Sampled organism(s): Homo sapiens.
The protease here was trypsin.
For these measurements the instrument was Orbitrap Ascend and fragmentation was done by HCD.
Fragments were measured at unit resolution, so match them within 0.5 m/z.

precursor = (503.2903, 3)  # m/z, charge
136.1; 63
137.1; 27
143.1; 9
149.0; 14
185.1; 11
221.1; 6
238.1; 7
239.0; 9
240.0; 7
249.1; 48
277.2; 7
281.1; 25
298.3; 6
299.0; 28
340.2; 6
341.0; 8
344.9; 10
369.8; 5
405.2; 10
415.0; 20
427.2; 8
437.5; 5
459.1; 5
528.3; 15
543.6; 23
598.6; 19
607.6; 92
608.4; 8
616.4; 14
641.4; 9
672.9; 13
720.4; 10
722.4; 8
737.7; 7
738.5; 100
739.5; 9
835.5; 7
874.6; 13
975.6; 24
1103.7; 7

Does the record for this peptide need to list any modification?
Yes, report a heavy SILAC label on K6 and a heavy SILAC label on R12.

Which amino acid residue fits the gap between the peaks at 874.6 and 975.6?
That is a gap of 101.0, so it matches threonine (T) (residue mass 101.0).

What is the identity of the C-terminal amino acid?
Residue: arginine (R).

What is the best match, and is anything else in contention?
{"YIQQTK(+8)PLTLER(+10)": 0.99}

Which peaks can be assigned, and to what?
y6 = 738.5; y10-H2O++ = 607.6; Y immonium = 136.1; a2 = 249.1; y8 = 975.6; y9-H2O++ = 543.6; y4 = 528.3; y10++ or b5-H2O = 616.4; y7 = 874.6; y11++ = 672.9; y1 = 185.1; y6-H2O = 720.4; b3 = 405.2; y6 isotope = 739.5; y5 = 641.4; y3 = 427.2; b2 = 277.2; y9 = 1103.7; y6++ = 369.8

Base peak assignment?
m/z 738.5 is identified as y6, representing the last 6 residues (PLTLER), charge 1+.

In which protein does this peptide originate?
Cleavage and polyadenylation specificity factor subunit 5 (NUDT21, O43809), residues 24 to 35.

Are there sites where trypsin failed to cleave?
It has none.

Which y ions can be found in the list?
y1, y3, y4, y5, y6, y7, y8, y9 and y11.